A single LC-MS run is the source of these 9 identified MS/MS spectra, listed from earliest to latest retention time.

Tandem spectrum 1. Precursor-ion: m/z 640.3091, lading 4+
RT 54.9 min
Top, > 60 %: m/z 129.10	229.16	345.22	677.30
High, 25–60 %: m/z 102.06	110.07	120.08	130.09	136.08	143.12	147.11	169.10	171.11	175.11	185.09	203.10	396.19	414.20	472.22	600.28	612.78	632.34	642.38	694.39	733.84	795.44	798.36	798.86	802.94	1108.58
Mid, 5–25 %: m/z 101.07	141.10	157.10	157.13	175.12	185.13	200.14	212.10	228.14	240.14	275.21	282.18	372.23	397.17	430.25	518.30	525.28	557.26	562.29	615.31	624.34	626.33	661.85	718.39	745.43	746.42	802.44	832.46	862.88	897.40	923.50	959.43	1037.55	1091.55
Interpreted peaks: 101.07 [immonium Q]; 102.06 [immonium E]; 110.07 [immonium H]; 120.08 [immonium F]; 129.10 [y1-H2O]; 130.09 [y1-NH3]; 147.11 [y1]; 275.21 [y2]; 472.22 [b4]; 518.30 [y4]; 600.28 [b5]; 612.78 [b10^2]; 615.31 [y5-NH3]; 632.34 [y5]; 677.30 [b11^2]; 733.84 [b12^2]; 745.43 [y6]; 798.36 [b13^2]; 798.86 [b13^2 13C]; 832.46 [y7]; 862.88 [b14^2]; 897.40 [b15-H2O^2]; 959.43 [b8]
Candidates, best first: {"AREDQPFDHQEIEESLNNEKK via the M+2 peak": 0.99}

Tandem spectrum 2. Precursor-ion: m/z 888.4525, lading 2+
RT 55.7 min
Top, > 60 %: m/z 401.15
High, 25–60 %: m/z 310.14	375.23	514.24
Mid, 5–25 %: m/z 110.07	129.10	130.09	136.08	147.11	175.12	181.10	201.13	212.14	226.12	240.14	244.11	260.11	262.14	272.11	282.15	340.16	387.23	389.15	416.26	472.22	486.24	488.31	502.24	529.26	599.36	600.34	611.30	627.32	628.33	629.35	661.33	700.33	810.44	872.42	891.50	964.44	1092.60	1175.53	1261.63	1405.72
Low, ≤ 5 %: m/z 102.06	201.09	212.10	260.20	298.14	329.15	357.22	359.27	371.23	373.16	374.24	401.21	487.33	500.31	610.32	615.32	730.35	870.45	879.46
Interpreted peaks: 102.06 [immonium E]; 129.10 [y1-H2O]; 130.09 [y1-NH3]; 136.08 [immonium Y]; 147.11 [y1]; 260.20 [y2]; 340.16 [b3-NH3]; 357.22 [y3-NH3]; 374.24 [y3]; 472.22 [b4]; 529.26 [y9-NH3^2]; 599.36 [y5]; 700.33 [b6]; 810.44 [y7]; 964.44 [b8]; 1175.53 [b10]
Candidates, best first: {"RAEDIDYTPNPQNLK via the M+2 peak": 0.99}

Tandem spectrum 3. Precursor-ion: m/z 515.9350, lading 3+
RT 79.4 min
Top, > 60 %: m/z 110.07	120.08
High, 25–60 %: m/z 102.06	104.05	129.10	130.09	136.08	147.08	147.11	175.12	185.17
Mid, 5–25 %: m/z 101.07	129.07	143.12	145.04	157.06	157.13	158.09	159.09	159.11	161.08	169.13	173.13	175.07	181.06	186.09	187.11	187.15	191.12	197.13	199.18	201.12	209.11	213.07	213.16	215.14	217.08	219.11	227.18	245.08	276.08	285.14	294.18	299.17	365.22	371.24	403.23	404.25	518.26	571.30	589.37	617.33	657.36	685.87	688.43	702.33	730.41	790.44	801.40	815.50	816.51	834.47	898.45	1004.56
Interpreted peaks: 102.06 [immonium E]; 110.07 [immonium H]; 120.08 [immonium F]; 129.10 [y1-H2O]; 130.09 [y1-NH3]; 147.08 [a2]; 147.11 [y1]; 157.06 [b2-H2O]; 175.07 [b2]; 294.18 [y2]; 365.22 [y3]; 657.36 [y11^2]; 685.87 [y12^2]; 801.40 [b8]; 1004.56 [y8]
Candidates, best first: {"SSGTAHFLEHLAFK via the M+1 peak": 0.99}

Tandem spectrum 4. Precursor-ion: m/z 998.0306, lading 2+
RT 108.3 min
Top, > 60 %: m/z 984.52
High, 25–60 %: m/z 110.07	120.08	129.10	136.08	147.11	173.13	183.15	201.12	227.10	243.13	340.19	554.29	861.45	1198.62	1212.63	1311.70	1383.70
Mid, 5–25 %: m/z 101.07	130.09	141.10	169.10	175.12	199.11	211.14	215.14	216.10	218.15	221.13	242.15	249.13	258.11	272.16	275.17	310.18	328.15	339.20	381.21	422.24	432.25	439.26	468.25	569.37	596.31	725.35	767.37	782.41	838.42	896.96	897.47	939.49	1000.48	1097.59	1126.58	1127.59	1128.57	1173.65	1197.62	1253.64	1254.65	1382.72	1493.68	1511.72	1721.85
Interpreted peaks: 129.10 [y1-H2O]; 130.09 [y1-NH3]; 147.11 [y1]; 201.12 [y2-NH3]; 215.14 [a2]; 218.15 [y2]; 243.13 [b2]; 328.15 [internal ETP]; 340.19 [internal PEL]; 432.25 [y4]; 439.26 [internal PELV]; 554.29 [internal PELVD]; 897.47 [b8]; 984.52 [y11]; 1097.59 [y12]; 1212.63 [y13]; 1311.70 [y14]
Candidates, best first: {"IETPELVDIPNGAGGVVDAK via the M+1 peak": 0.90}

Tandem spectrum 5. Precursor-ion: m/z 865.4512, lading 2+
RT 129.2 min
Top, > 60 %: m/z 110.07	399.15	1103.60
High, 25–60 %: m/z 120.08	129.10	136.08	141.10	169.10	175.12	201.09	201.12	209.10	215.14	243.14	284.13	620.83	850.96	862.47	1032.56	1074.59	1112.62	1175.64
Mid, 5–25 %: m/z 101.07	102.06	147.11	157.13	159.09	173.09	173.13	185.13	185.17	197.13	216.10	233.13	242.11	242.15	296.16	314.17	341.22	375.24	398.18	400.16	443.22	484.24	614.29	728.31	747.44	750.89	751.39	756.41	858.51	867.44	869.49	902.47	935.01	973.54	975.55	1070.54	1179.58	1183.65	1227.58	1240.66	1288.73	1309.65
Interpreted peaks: 110.07 [immonium H]; 120.08 [immonium F]; 136.08 [immonium Y]; 175.12 [y1]; 201.12 [a2]; 398.18 [internal PYH]; 620.83 [y10^2]; 750.89 [y12^2]; 751.39 [y12^2 13C]; 756.41 [y6]; 869.49 [y7]; 1032.56 [y8]; 1103.60 [y9]; 1240.66 [y10]
Candidates, best first: {"LDPYHAYISYALFR via the M+1 peak": 0.99}

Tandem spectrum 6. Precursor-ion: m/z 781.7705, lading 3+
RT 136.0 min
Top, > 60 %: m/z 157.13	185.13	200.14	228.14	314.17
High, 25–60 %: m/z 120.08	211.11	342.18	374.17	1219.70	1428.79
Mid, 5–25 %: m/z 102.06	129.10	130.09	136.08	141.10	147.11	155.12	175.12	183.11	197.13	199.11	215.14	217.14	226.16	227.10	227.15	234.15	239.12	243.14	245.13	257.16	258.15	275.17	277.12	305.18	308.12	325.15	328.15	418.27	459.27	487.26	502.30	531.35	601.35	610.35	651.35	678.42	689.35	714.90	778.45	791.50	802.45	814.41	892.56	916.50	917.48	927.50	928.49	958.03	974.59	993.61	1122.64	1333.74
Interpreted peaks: 102.06 [immonium E]; 120.08 [immonium F]; 129.10 [y1-H2O]; 130.09 [y1-NH3]; 136.08 [immonium Y]; 147.11 [y1]; 157.13 [a2]; 185.13 [b2]; 257.16 [y2-H2O]; 258.15 [y2-NH3]; 275.17 [y2]; 314.17 [b3]; 374.17 [internal PFE]; 487.26 [internal ELPF]; 502.30 [y4]; 651.35 [internal PKDNPV]; 714.90 [y12^2]; 778.45 [y6]; 958.03 [y16^2]; 1428.79 [y12]
Candidates, best first: {"AIELPFEIPKDNPVYINIQK via the M+2 peak": 0.90}

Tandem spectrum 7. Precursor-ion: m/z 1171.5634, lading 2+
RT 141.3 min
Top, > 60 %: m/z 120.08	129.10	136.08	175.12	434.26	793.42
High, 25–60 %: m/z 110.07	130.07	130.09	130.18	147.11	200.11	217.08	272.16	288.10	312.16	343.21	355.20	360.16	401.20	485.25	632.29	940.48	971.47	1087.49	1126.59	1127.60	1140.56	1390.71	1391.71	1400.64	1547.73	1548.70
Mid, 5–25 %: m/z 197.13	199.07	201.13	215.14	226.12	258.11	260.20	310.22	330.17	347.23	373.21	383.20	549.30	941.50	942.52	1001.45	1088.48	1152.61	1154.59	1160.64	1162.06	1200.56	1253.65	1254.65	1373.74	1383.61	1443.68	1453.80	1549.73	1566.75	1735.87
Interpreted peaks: 110.07 [immonium H]; 120.08 [immonium F]; 129.10 [y1-H2O]; 130.09 [y1-NH3]; 136.08 [immonium Y]; 147.11 [y1]; 199.07 [b2-H2O]; 200.11 [internal AQ]; 201.13 [internal SI]; 217.08 [b2]; 258.11 [internal QE]; 260.20 [y2]; 272.16 [internal SIA]; 312.16 [b3-H2O]; 330.17 [b3]; 347.23 [y3]; 360.16 [internal PFD]; 383.20 [b4-H2O]; 434.26 [y4]; 549.30 [y5]; 793.42 [y7]; 940.48 [y8]; 1087.49 [b9]; 1140.56 [y10]; 1162.06 [precursor-NH3^2]; 1200.56 [b10]; 1253.65 [y11]; 1254.65 [y11 13C]; 1383.61 [b12-NH3]; 1390.71 [y12]; 1391.71 [y12 13C]; 1400.64 [b12]; 1547.73 [b13]
Candidates, best first: {"ESIAQEYEHLAEFPFDSSIK via the M+2 peak": 0.99}

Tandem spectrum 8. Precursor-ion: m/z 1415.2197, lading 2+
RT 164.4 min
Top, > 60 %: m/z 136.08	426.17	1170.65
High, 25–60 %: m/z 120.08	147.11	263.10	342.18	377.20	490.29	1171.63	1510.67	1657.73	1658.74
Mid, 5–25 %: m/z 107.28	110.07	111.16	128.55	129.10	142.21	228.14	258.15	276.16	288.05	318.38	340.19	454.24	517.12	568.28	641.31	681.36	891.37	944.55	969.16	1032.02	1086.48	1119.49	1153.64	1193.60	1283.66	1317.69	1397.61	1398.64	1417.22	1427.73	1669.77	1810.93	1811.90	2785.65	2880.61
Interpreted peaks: 110.07 [immonium H]; 120.08 [immonium F]; 129.10 [y1-H2O]; 136.08 [immonium Y]; 147.11 [y1]; 228.14 [internal IN]; 258.15 [y2-H2O]; 263.10 [b2]; 276.16 [y2]; 340.19 [internal PEI]; 342.18 [internal INN]; 377.20 [y3]; 426.17 [b3]; 454.24 [internal PEIN]; 490.29 [y4]; 568.28 [internal PEINN]; 681.36 [internal PEINNI]; 944.55 [y8]; 1153.64 [y10-NH3]; 1170.65 [y10]; 1317.69 [y11]; 1397.61 [b12]; 1510.67 [b13]; 1657.73 [b14]; 1810.93 [y16]
Candidates, best first: {"FDYILDSYGGHELFPEINNILTEK via the M+2 peak": 0.90}

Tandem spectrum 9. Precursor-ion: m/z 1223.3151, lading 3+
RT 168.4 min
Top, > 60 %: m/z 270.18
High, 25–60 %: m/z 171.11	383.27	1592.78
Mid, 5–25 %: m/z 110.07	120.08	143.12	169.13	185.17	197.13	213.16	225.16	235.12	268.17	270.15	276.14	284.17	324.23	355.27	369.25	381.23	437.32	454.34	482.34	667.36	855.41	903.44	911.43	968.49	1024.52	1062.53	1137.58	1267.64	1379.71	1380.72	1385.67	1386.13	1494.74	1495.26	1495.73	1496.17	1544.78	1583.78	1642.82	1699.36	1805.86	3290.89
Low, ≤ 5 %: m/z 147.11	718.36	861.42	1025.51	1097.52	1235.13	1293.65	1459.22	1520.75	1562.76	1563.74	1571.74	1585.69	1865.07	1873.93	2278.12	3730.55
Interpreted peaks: 110.07 [immonium H]; 120.08 [immonium F]; 143.12 [a2]; 147.11 [y1]; 169.13 [internal VP-CO]; 171.11 [b2]; 185.17 [internal IV-CO]; 197.13 [internal VP]; 213.16 [internal IV]; 235.12 [internal PH]; 268.17 [internal PVA]; 270.18 [b3]; 284.17 [y2]; 355.27 [a4]; 381.23 [y3]; 383.27 [b4]; 454.34 [a5]; 482.34 [b5]; 667.36 [y6]; 911.43 [y8]; 1024.52 [y9]; 1137.58 [y10]; 1379.71 [y12]; 1380.72 [y12 13C]; 1385.67 [y24^2]; 1459.22 [y25^2]; 1494.74 [y13]; 1495.73 [y13 13C]; 1583.78 [y28-H2O^2]; 1592.78 [y28^2]; 1873.93 [y16]
Candidates, best first: {"GIVLVPVAFTSDHIETLHELDIEILEDATNPHK via the M+2 peak": 0.99}

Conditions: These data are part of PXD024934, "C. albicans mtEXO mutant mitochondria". The sample was prepared from Candida albicans. Conditions of this sample: material: isolated mitochondria; extract: FASP trypsin digest. The peptides come from proteins digested with trypsin. The peptide ions were fragmented by HCD; the mass spectrometer was LTQ Orbitrap Elite.